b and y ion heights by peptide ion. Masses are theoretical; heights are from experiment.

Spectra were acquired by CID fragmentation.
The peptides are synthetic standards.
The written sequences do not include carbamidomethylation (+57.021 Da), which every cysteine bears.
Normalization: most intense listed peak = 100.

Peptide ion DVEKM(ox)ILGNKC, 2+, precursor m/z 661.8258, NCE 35
179.048|0.1 "y1"
215.103|11.9 "b2"
296.150|0.1 "y5^2+"
307.143|21.6 "y2"
310.141|0.9 "b5^2+"
344.145|11.8 "b3"
421.186|13.2 "y3"
423.225|2.3 "b7^2+"
426.209|3.2 "y7^2+"
451.736|1.7 "b8^2+"
472.240|14.7 "b4"
478.208|100.0 "y4"
490.257|38.1 "y8^2+"
554.778|32.1 "y9^2+"
572.805|31.9 "b10^2+"
591.292|68.1 "y5"
604.312|89.1 "y10^2+"
619.276|23.3 "b5"
704.376|45.4 "y6"
732.360|42.1 "b6"
845.444|89.3 "b7"
851.411|53.5 "y7"
902.465|24.3 "b8"
979.506|21.1 "y8"
1016.508|23.3 "b9"
1108.549|13.1 "y9"
1144.603|36.2 "b10"
1207.617|0.2 "y10"

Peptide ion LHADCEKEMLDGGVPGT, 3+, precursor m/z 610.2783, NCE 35
177.087|0.1 "y2"
219.111|0.1 "b4^2+"
251.150|0.4 "b2"
274.140|11.7 "y3"
299.126|0.1 "b5^2+"
322.187|0.1 "b3"
373.208|0.1 "y4"
427.695|0.1 "b7^2+"
430.230|0.1 "y5"
437.214|0.3 "b4"
487.251|0.2 "y6"
492.216|0.2 "b8^2+"
552.274|0.3 "y11^2+"
557.736|0.9 "b9^2+"
597.245|0.2 "b5"
602.278|0.6 "y7"
614.278|0.3 "b10^2+"
616.795|0.1 "y12^2+"
671.792|1.5 "b11^2+"
700.303|0.3 "b12^2+"
715.362|0.2 "y8"
726.288|0.5 "b6"
728.813|2.9 "b13^2+"
754.324|0.8 "y14^2+"
778.348|100.0 "b14^2+"
789.842|1.1 "y15^2+"
826.874|0.4 "b15^2+"
846.403|0.1 "y9"
854.383|0.4 "b7"
855.385|1.5 "b16^2+"
858.372|0.1 "y16^2+"
975.445|0.1 "y10"
983.425|0.1 "b8"
1103.540|0.1 "y11"
1114.466|0.1 "b9"
1227.550|0.1 "b10"
1342.577|0.1 "b11"
1456.620|0.1 "b13"

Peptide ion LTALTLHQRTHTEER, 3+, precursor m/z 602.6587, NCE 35
175.119|0.9 "y1"
215.139|5.2 "b2"
217.106|0.6 "y3^2+"
286.176|2.5 "b3"
304.162|9.5 "y2"
336.159|0.6 "y5^2+"
399.260|1.8 "b4"
433.204|1.1 "y3"
464.733|4.5 "y7^2+"
500.308|3.2 "b5"
517.809|3.1 "b9^2+"
528.763|15.2 "y8^2+"
534.252|3.0 "y4"
568.333|13.2 "b10^2+"
597.292|12.6 "y9^2+"
613.392|1.0 "b6"
636.862|3.0 "b11^2+"
653.834|17.0 "y10^2+"
671.311|1.8 "y5"
687.386|0.9 "b12^2+"
704.358|49.0 "y11^2+"
750.451|3.8 "b7"
751.907|23.7 "b13^2+"
760.900|26.7 "y12^2+"
772.358|3.5 "y6"
796.419|100.0 "y13^2+"
816.429|9.1 "b14^2+"
846.942|24.7 "y14^2+"
878.509|0.7 "b8"
928.460|0.4 "y7"
1034.611|0.3 "b9"
1056.518|0.2 "y8"
1135.658|0.1 "b10"

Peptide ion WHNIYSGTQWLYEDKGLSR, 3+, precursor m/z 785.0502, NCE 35
262.151|1.0 "y2"
276.140|0.2 "b4^2+"
280.679|1.9 "y5^2+"
324.146|14.4 "b2"
338.193|0.5 "y6^2+"
375.235|1.7 "y3"
401.188|0.7 "b6^2+"
432.257|5.0 "y4"
438.188|5.6 "b3"
480.222|0.3 "b8^2+"
484.246|1.9 "y8^2+"
540.788|1.6 "y9^2+"
544.251|1.3 "b9^2+"
551.273|3.9 "b4"
560.352|5.4 "y5"
633.828|2.9 "y10^2+"
637.291|2.7 "b10^2+"
675.378|5.5 "y6"
697.857|4.7 "y11^2+"
714.336|5.5 "b5"
748.381|8.5 "y12^2+"
776.891|20.3 "y13^2+"
801.368|2.1 "b6"
804.421|4.2 "y7"
820.407|12.5 "y14^2+"
839.886|1.3 "b13^2+"
858.389|0.7 "b7"
901.939|29.3 "y15^2+"
958.481|24.7 "y16^2+"
961.447|3.2 "b15^2+"
967.484|12.5 "y8"
989.958|0.7 "b16^2+"
1015.503|100.0 "y17^2+"
1046.500|2.1 "b17^2+"
1080.568|5.6 "y9"
1087.496|1.9 "b9"
1090.016|1.6 "b18^2+"
1266.648|2.7 "y10"
1273.575|1.4 "b10"
1386.659|1.0 "b11"
1394.706|1.3 "y11"
1495.754|0.1 "y12"
1549.722|0.3 "b12"
1639.807|0.3 "y14"
1678.765|0.1 "b13"
1793.792|1.2 "b14"
1802.871|0.1 "y15"

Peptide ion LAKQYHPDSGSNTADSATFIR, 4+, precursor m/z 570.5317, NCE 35
175.119|3.0 "y1"
185.128|1.1 "b2"
218.139|1.5 "y3^2+"
221.145|0.8 "b4^2+"
268.663|2.4 "y4^2+"
280.157|0.2 "b7^3+"
288.203|8.6 "y2"
302.676|1.1 "b5^2+"
304.182|2.0 "y5^2+"
313.223|1.0 "b3"
318.500|0.9 "b8^3+"
347.510|3.5 "b9^3+"
347.698|3.5 "y6^2+"
366.517|1.6 "b10^3+"
371.206|5.7 "b6^2+"
405.211|7.6 "y7^2+"
419.732|2.9 "b7^2+"
433.542|3.1 "b12^3+"
435.271|29.5 "y3"
440.730|4.1 "y8^2+"
441.282|2.1 "b4"
467.225|62.0 "b13^3+"
490.904|91.5 "b14^3+"
491.254|91.5 "y9^2+"
520.762|2.2 "b9^2+"
529.246|47.0 "b15^3+"
536.319|85.3 "y4"
548.275|8.6 "y10^2+"
549.272|17.9 "b10^2+"
558.257|68.4 "b16^3+"
559.261|16.3 "y16^3+"
592.788|5.3 "b11^2+"
607.356|18.5 "y5"
615.618|55.0 "b18^3+"
620.302|1.2 "y12^2+"
649.810|33.6 "b12^2+"
656.301|1.8 "y18^3+"
664.641|5.1 "b19^3+"
694.388|25.1 "y6"
700.334|100.0 "b13^2+"
702.336|10.1 "b20^3+"
721.331|11.5 "y14^2+"
722.679|3.1 "y20^3+"
735.852|50.9 "b14^2+"
741.404|9.0 "b6"
769.858|1.9 "y15^2+"
793.366|34.2 "b15^2+"
809.415|65.0 "y7"
836.882|5.7 "b16^2+"
838.387|0.3 "y16^2+"
838.457|0.3 "b7"
872.400|4.3 "b17^2+"
880.452|5.0 "y8"
922.924|1.4 "b18^2+"
983.948|0.1 "y18^2+"
996.458|0.6 "b19^2+"

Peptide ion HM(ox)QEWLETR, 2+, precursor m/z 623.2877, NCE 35
175.119|0.5 "y1"
276.167|52.4 "y2"
285.102|23.1 "b2"
405.209|20.8 "y3"
413.160|2.8 "b3"
421.187|0.4 "b6^2+"
518.293|21.9 "y4"
542.203|22.5 "b4"
554.758|40.9 "y8^2+"
704.373|42.8 "y5"
728.282|8.9 "b5"
833.415|36.1 "y6"
841.366|7.6 "b6"
961.474|100.0 "y7"
970.409|40.2 "b7"
1071.456|4.7 "b8"
1108.509|39.2 "y8"